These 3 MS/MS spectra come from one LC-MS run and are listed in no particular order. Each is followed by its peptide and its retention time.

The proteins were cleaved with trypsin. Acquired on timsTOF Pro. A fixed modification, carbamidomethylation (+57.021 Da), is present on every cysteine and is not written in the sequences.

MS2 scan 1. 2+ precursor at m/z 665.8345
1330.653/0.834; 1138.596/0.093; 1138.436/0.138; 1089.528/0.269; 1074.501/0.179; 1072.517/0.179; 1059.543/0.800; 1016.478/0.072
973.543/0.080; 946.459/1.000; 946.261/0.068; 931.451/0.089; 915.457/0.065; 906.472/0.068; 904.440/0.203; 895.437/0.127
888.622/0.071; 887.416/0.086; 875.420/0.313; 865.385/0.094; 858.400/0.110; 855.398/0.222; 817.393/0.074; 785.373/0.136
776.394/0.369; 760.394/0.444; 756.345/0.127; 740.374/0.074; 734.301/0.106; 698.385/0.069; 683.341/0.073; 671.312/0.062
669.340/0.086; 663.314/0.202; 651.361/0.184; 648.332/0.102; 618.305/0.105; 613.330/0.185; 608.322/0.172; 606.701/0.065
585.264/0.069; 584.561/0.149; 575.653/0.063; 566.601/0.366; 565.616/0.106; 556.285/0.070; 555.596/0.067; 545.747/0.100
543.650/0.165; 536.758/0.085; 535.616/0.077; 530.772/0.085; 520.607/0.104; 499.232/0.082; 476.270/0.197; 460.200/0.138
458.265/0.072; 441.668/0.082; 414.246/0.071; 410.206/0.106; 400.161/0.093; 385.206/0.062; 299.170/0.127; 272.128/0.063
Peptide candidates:
* DGVIADFHVTEK - 0.99
Identified fragments:
- y8, 946.459
- precursor, 1330.653
- y9, 1059.543
- y6, 760.394
- y7, 875.420
- b8, 855.398
- y4, 476.270
- y5, 613.330
- y11^2+, 608.322
- y7-17, 858.400
- int DFH, 400.161
- int DFHV, 499.232
- y4-18, 458.265
- b3, 272.128
- b4, 385.206
Elution time: 46.0 minutes

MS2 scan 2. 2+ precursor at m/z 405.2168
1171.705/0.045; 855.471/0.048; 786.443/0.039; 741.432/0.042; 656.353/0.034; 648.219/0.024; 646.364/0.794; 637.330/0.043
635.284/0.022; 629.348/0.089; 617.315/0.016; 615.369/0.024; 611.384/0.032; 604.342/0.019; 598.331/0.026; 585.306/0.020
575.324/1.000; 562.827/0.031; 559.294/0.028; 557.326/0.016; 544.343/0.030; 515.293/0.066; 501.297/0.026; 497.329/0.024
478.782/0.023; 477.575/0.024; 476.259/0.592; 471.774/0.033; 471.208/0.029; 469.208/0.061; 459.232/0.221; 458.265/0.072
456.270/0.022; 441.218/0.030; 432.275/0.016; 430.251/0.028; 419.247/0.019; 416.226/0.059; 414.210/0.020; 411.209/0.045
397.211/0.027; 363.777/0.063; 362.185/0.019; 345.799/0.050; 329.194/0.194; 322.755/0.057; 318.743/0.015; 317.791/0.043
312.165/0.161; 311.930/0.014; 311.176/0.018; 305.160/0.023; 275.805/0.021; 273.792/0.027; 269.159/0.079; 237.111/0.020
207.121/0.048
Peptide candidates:
* YAVFPGR - 0.99
Identified fragments:
- y5, 575.324
- y6, 646.364
- y4, 476.259
- y4-17, 459.232
- y3, 329.194
- y3-17, 312.165
- y6-17, 629.348
- b6-18, 617.315
Elution time: 31.3 minutes

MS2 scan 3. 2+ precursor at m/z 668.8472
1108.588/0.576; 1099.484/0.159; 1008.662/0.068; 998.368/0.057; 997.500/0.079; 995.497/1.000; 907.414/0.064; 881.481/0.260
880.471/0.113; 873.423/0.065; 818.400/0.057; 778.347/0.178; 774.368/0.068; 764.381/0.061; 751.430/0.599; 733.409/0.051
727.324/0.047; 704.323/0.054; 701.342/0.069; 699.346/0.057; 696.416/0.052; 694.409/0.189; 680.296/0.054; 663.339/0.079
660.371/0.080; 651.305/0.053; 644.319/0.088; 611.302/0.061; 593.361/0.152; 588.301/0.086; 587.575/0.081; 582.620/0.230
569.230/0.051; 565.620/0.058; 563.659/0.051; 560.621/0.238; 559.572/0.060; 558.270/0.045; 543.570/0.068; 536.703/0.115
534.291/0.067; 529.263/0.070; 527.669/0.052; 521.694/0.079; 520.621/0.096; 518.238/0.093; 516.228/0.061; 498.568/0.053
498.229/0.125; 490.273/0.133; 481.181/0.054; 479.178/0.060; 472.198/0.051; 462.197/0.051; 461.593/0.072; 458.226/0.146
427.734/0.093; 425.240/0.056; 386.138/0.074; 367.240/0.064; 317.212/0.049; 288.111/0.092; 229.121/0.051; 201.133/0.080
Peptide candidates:
* DLLDEGTLYVAK - 0.99
Identified fragments:
- y9, 995.497
- y7, 751.430
- y10, 1108.588
- y6, 694.409
- y5, 593.361
- y8, 880.471
Elution time: 67.2 minutes